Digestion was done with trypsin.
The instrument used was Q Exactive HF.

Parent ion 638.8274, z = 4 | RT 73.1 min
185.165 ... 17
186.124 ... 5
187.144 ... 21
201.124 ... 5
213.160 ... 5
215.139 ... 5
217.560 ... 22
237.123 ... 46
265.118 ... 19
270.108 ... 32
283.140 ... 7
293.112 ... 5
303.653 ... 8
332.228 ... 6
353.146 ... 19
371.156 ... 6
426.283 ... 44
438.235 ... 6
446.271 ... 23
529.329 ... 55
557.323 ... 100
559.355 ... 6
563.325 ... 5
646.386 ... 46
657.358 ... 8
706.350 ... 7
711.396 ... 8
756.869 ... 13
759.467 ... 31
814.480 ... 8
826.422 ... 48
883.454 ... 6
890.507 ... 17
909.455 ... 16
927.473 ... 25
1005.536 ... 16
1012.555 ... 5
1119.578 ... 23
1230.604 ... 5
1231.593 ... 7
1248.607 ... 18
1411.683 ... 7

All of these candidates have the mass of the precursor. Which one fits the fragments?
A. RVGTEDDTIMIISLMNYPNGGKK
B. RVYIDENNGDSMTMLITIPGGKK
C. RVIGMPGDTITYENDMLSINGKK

Candidate C, RVIGMPGDTITYENDMLSINGKK.

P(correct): 99%
Peaks accounted for:
y(3)	332.228
y(4)	446.271
y(5)	559.355
y(6)	646.386
y(7)	759.467
y(8)	890.507
y(9)	1005.536
y(10)	1119.578
y(12)	1411.683
y(12)++	706.350
y(13)++	756.869
b(4)	426.283
b(5)	557.323
b(7)	711.396
b(8)	826.422
b(9)	927.473
y(11)-H2O	1230.604
y(11)-NH3	1231.593
b(9)-H2O	909.455
a(5)	529.329
int(VI-CO)	185.165
int(GK)	186.124
int(TI-CO)	187.144
int(LS)	201.124
int(VI)	213.160
int(TI)	215.139
int(TY-CO)	237.123
int(TY)	265.118
int(PGD)	270.108
int(YE)	293.112
int(PGDT)	371.156